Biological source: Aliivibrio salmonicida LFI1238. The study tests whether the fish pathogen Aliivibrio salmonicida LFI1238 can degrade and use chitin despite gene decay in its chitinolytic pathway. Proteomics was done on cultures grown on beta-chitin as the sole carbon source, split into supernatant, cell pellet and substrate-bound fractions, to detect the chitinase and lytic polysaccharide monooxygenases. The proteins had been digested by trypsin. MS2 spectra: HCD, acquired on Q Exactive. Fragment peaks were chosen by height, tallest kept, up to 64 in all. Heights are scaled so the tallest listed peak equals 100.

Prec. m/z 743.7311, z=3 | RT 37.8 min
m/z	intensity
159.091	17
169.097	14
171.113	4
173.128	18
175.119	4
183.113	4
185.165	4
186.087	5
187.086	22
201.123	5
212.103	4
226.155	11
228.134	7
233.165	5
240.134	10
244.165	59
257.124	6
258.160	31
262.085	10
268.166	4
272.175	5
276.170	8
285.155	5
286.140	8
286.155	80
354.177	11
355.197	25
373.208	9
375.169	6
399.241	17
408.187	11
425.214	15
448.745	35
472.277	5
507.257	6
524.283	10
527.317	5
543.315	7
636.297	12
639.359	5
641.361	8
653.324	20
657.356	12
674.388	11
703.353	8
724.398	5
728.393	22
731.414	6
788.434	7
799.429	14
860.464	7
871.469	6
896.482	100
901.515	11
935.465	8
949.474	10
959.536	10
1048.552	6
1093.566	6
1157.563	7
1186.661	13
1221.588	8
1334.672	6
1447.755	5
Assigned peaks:
y2: 244.165
y3: 373.208
y4: 472.277
y5: 543.315
y6: 657.356
y7: 728.393
y8: 799.429
y9: 896.482
y9^2+: 448.745
y12: 1157.563
b2: 286.155
b3: 399.241
b7: 860.464
b8: 959.536
b11: 1186.661
y2-18: 226.155
y3-18: 355.197
y12-64: 1093.566
a2: 258.160
PA internal: 169.097
LG internal: 171.113
AN internal: 186.087
LGG internal: 228.134
PAA internal: 240.134
AAN internal: 257.124
GGM[Oxidation] internal: 262.085
FK internal: 276.170
NAV internal: 285.155
GEV internal: 286.140
PAAN internal: 354.177
LGGM[Oxidation] internal: 375.169
PAANA internal: 425.214
PAANAV internal: 524.283
immonium W: 159.091
Sequence: VWIFKGEVLGGM[Oxidation]PAANAVEPK
Match confidence: 0.99
Mods: oxidation on M12; Elemental formula: C103H161N25O28S; Calculated mass: 2228.1664 Da; Precursor mass error: +2.3 ppm; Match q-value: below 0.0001; Source protein: Small ribosomal subunit protein uS3 (rpsC, B6EPT1); Species: Aliivibrio salmonicida; Residues the ladder does not order: V1-W2, F4-E7, P20-K21